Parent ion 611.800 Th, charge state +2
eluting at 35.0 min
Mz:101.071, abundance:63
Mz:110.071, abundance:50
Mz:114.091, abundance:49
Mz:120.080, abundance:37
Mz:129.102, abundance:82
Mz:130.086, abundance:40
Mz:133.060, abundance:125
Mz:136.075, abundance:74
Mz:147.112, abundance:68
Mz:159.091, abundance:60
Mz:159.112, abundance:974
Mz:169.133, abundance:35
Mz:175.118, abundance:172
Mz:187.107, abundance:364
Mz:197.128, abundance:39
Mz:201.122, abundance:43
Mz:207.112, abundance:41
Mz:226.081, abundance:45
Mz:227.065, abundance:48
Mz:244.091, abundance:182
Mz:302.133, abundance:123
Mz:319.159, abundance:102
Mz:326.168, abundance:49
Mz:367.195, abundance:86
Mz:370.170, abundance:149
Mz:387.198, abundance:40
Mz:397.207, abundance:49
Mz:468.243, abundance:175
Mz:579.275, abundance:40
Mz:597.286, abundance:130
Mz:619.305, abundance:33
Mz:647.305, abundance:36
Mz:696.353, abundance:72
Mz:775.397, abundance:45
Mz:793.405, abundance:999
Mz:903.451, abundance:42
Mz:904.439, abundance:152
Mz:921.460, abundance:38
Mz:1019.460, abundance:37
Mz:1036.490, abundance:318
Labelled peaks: 147.112 y1 | 367.195 y3 | 468.243 y4 | 597.286 y5 | 696.353 y6 | 793.405 y7 | 397.207 y7^2 | 921.460 y8 | 1036.490 y9 | 187.107 b2 | 302.133 b3 | 129.102 y1-H2O | 130.086 y1-NH3 | 579.275 y5-H2O | 775.397 y7-H2O | 903.451 y8-H2O | 904.439 y8-NH3 | 1019.460 y9-NH3 | 159.112 a2 | 169.133 PV-CO internal | 197.128 PV internal | 244.091 DQ internal | 326.168 PVQ[Deamidated] internal | 647.305 PVQ[Deamidated]TGY internal | 101.071 imm. Q | 136.075 imm. Y
Top candidate: SVDQPVQ[Deamidated]TGYK
Certainty: 0.99
Other possibilities: none in contention
Theoretical neutral mass: 1221.5877 Da
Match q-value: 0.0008
From protein: ATP synthase subunit alpha (atpA, Q9KNH3)
Location: 141-151
Species: Vibrio cholerae
Measured neutral mass: 1221.585 Da
Residues the ladder does not order: S1-V2, G9-Y10

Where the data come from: Source organism: Vibrio cholerae O1 biovar El Tor str. N16961. Experimental condition: material: cell lysate immunoprecipitate; genotype: wild type with SPA-tagged vcdP over-expression plasmid; treatment: anti-FLAG pull-down; medium: LB; time: mid-log phase. Digested with trypsin. MS2 spectra: HCD, acquired on Q Exactive Plus.